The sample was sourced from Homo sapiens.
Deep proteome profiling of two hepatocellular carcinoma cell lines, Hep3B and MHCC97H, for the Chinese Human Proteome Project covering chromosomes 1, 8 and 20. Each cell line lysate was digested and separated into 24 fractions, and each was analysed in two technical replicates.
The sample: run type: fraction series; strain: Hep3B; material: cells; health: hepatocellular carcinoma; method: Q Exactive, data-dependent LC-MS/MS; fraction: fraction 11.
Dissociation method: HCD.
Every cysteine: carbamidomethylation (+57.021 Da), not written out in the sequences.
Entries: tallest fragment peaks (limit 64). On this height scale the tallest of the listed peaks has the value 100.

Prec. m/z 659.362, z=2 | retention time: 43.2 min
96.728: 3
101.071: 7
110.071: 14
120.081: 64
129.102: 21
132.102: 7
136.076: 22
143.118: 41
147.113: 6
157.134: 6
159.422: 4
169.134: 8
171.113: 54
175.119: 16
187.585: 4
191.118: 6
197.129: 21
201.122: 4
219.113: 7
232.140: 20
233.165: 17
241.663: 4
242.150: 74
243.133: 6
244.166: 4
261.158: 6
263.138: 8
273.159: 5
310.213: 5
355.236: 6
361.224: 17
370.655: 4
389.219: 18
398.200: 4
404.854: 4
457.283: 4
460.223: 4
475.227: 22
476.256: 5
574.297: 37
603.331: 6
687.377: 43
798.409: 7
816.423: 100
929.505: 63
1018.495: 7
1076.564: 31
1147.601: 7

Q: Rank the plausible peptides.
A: GLAFIELVNEGR - firm

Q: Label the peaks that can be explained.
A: 120.081 is imm(F); 143.118 is a2; 171.113 is b2; 175.119 is y1; 191.118 is internal AF-CO; 219.113 is internal AF; 232.140 is y2; 233.165 is internal FI-CO; 242.150 is b3; 243.133 is internal IE; 261.158 is internal FI; 361.224 is a4; 389.219 is b4; 475.227 is y4; 574.297 is y5; 687.377 is y6; 798.409 is y7-H2O; 816.423 is y7; 929.505 is y8; 1076.564 is y9; 1147.601 is y10